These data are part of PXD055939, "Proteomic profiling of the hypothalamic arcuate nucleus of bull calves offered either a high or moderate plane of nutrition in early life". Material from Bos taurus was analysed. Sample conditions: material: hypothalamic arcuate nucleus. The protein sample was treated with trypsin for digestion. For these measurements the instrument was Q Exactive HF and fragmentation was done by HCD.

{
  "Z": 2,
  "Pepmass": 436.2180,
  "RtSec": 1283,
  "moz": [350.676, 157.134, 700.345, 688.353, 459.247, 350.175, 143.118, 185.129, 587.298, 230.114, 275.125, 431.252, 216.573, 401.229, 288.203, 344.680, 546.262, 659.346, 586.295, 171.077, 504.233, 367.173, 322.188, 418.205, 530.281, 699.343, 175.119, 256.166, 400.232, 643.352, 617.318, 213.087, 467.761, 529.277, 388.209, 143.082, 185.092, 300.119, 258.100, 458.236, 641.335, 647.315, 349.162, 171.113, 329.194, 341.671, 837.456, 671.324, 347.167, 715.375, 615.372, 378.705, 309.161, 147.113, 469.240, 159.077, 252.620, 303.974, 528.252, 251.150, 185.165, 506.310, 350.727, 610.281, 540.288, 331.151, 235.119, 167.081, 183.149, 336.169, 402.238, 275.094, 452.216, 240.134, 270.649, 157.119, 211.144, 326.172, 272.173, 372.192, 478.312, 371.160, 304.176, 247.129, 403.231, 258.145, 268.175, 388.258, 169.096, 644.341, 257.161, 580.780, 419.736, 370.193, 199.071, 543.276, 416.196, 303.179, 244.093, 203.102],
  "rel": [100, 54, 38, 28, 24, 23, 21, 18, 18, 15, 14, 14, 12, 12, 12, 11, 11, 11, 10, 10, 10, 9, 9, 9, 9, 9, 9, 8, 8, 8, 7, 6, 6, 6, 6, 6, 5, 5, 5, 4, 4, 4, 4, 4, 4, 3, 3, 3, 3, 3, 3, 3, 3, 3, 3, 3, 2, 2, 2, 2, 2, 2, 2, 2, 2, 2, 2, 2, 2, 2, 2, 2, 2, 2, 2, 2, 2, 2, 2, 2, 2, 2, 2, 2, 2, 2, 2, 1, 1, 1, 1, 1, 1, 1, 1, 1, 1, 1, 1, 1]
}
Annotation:
  175.119 y1+ +R
  347.167 y3+ +GD
  418.205 y4+ +A
  546.262 y5+ +Q
  659.346 y6+ +L
  378.705 y7++ +P
  213.087 b2+ +DP
  326.172 b3+ +L
  528.252 y5-H2O+
  641.335 y6-H2O+
  370.193 y7-NH3++
  185.092 a2+
Candidate: DPLQAGDR 90%
Molecular formula: C35H58N12O14; Calculated monoisotopic mass: 870.4195 Da; Precursor error: +2.2 ppm; Bonds covered: 6 of 7; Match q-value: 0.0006; Protein's organism: Bos taurus; Neutral mass: 870.421 Da; Order not fixed by the main ion series: G6-D7
Apparently also in the isolation window: KQDPPVTHDLR, charge 3, m/z 435.90; its peaks: b2+ 257.161, y2+ 288.203, y3+ 403.231, b4+ 469.240, y4+ 540.288, y7+ 837.456